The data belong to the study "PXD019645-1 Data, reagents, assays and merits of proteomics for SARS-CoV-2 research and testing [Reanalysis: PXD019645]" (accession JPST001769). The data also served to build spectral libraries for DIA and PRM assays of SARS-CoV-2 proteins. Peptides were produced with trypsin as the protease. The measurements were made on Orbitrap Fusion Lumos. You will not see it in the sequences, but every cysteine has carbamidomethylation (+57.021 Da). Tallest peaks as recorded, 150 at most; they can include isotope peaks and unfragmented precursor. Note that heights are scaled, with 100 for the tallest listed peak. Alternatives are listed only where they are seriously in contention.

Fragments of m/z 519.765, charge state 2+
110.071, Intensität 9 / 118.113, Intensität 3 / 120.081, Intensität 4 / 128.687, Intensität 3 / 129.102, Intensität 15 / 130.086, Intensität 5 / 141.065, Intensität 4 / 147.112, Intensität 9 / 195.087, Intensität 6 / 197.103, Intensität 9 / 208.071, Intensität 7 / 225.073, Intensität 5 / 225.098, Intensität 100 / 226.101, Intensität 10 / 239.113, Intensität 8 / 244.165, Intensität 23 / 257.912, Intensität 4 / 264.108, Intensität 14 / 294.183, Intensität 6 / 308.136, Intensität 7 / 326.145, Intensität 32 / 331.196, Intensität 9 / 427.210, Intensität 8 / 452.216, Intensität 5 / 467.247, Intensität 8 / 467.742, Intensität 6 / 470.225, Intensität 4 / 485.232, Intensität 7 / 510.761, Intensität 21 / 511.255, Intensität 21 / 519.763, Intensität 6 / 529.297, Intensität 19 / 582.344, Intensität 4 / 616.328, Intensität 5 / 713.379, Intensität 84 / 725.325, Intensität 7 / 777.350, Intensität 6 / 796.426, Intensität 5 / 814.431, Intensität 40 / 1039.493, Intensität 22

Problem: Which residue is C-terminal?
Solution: Lysine (K).

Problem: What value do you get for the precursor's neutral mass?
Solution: The calculation (m/z − 1.00728) × 2 returns 1037.515 Da.

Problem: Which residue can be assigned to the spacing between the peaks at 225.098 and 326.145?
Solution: The separation is 101.047, consistent with threonine (T) at residue mass 101.048.

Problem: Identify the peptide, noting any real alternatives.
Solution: SHTPSPTSPK
Certainty: confident

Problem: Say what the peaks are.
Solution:
110.07: imm H
129.10: y1-18
130.09: y1-17
147.11: y1
197.10: a2
225.10: b2
226.10: b2 isotope
239.11: internal-HT
244.17: y2
308.14: b3-18
326.15: b3
331.20: y3
470.23: internal-PSPTS
510.76: precursor-18^2
519.76: precursor^2
529.30: y5
616.33: y6
713.38: y7
777.35: b8-18
814.43: y8

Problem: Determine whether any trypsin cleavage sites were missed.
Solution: Missed sites: 0.

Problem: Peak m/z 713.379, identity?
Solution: Assignment for m/z 713.379: y7, i.e. the last 7 residues (PSPTSPK), charge 1+.

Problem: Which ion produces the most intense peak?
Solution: That peak, m/z 225.098, is b2: the first 2 residues (SH), charge 1+.